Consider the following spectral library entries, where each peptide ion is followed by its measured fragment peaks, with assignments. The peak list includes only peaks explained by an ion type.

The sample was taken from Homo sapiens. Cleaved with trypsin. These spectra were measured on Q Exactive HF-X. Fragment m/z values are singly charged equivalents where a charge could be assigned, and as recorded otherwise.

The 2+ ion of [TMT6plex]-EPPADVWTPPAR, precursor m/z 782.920
102.055 [1](imm E)  112.087 [3](imm R-NH3)
141.102 [3](internal PA-CO)  158.092 [1](y1-NH3)
159.092 [7](imm W)  169.097 [4](internal PA)
175.119 [21](y1)  195.113 [3](internal PP)
199.108 [1](internal TP)  230.170 [67](intact tag)
266.150 [5](internal PPA)  284.124 [7](internal PAD)
326.182 [7](y3-NH3)  331.218 [54](a1)
343.208 [3](y3)  359.213 [74](b1)
381.177 [20](internal PPAD)  383.192 [4](internal PADV)
422.251 [1](y4-H2O)  423.235 [26](y4-NH3)
440.261 [32](y4)  456.265 [9](b2)
480.244 [5](internal PPADV)  524.282 [2](y5-NH3)
541.309 [10](y5)  555.290 [3](y10++)
569.273 [1](internal PADVW)  596.360 [1](a4)
624.356 [1](b4)  666.324 [3](internal PPADVW)
670.322 [1](internal PADVWT)  727.389 [13](y6)
739.383 [24](b5)  826.457 [47](y7)
838.451 [8](b6)  941.484 [7](y8)
1012.519 [7](y9)  1024.532 [5](b7)
1097.583 [1](a8)  1107.569 [3](b8-H2O)
1109.573 [18](y10)  1125.581 [4](b8)
1188.616 [2](y11-H2O)  1189.605 [3](y11-NH3)
1206.627 [100](y11)  1564.832 [59](prec)
Confidence: near certain, 99%

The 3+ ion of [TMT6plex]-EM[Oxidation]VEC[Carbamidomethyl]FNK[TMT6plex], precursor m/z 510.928
102.055 [21](imm E)  120.081 [63](imm F)
133.043 [29](imm C(cam))  229.118 [2](internal VE)
230.170 [59](intact tag)  272.070 [4](internal EC[Carbamidomethyl]-H2O)
280.111 [11](internal C[Carbamidomethyl]F-CO)  290.080 [3](internal EC[Carbamidomethyl])
308.106 [1](internal C[Carbamidomethyl]F)  331.217 [4](a1)
359.212 [36](b1)  376.275 [45](y1)
442.250 [19](b2-CH4SO)  472.307 [1](y2-H2O)
473.292 [14](y2-NH3)  490.319 [77](y2)
506.248 [100](b2)  541.318 [14](b3-CH4SO)
577.322 [33](a3)  605.317 [40](b3)
620.361 [5](y3-NH3)  637.387 [35](y3)
670.361 [31](b4-CH4SO)  706.365 [6](a4)
734.359 [27](b4)  780.390 [3](y4-NH3)
797.418 [16](y4)  830.391 [5](b5-CH4SO)
866.393 [4](a5)  894.389 [6](b5)
926.459 [2](y5)
Confidence: near certain, 99%

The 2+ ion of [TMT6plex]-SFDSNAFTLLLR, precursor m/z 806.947
112.087 [6](imm R-NH3)  120.081 [64](imm F)
158.092 [10](y1-NH3)  175.119 [67](y1)
230.170 [100](intact tag)  271.175 [10](y2-NH3)
289.207 [9](a1)  317.201 [12](b1)
464.271 [5](b2)  579.298 [29](b3)
780.373 [12](b5)  851.409 [20](b6)
1034.599 [32](y9)  1081.516 [14](b8-H2O)
1099.526 [16](b8)  1149.626 [7](y10)
Confidence: near certain, 99%

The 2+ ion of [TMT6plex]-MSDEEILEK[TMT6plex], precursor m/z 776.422
102.055 [2](imm E)  230.170 [100](intact tag)
333.216 [9](a1)  361.211 [12](b1)
376.276 [31](y1)  448.243 [4](b2)
461.151 [2](internal SDEE)  487.309 [3](y2-H2O)
505.317 [11](y2)  563.270 [23](b3)
618.403 [14](y3)  664.318 [3](a4)
692.313 [7](b4)  731.487 [7](y4)
767.413 [5](prec-H2O++)  793.360 [6](a5)
821.355 [26](b5)  860.529 [4](y5)
906.444 [5](a6)  934.440 [15](b6)
989.572 [8](y6)  1047.523 [9](b7)
1104.600 [2](y7)  1176.566 [9](b8)
1191.632 [7](y8)
Confidence: near certain, 99%

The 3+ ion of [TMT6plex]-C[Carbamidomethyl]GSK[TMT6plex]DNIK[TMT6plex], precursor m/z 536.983
230.170 [23](intact tag)  362.206 [3](a1)
376.276 [10](y1)  390.201 [5](b1)
447.223 [1](b2)  489.360 [3](y2)
534.255 [1](b3)  603.403 [10](y3)
718.438 [2](y4)  1006.540 [18](b5)
1092.587 [1](a6)  1120.583 [9](b6)
1162.722 [2](y6)  1205.675 [4](a7)
1219.742 [6](y7)  1233.667 [3](b7)
1608.936 [100](prec)
Confidence: near certain, 99%